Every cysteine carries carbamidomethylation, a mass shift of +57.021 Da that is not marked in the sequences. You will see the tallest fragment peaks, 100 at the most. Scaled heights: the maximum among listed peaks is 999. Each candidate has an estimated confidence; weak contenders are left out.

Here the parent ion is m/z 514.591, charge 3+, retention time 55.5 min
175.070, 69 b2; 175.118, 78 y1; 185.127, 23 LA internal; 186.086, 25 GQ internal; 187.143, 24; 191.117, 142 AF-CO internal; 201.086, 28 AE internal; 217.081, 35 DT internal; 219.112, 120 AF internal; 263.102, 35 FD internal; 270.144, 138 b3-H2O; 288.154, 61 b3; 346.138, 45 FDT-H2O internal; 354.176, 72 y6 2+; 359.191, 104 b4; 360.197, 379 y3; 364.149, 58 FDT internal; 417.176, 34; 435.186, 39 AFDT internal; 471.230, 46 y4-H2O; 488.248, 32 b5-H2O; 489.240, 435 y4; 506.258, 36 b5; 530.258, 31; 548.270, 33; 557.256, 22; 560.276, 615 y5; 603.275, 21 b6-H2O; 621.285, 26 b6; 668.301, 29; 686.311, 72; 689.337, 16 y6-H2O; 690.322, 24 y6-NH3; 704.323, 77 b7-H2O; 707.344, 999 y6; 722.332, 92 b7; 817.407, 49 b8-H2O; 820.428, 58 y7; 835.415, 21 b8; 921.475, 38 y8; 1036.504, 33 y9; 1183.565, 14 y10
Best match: SSLAFDTIFAEGQR, probability 99%
Mods: none; Formula: C68H104N18O23; Matched intensity: 94%; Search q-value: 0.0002; Organism: Mycolicibacterium smegmatis

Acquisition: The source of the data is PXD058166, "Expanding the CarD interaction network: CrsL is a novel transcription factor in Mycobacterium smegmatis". The sample originates from Mycolicibacterium smegmatis. Experimental condition: material: cells; genotype: CarD-FLAG; treatment: anhydrotetracycline induction; dose: 1 ng/mL anhydrotetracycline; time: exponential phase (6 h); medium: Middlebrook 7H9 with 0.2% glycerol and 0.05% Tween 80; extract: anti-FLAG immunoprecipitation eluate. Digested with trypsin. Measured on Orbitrap Fusion Lumos (HCD).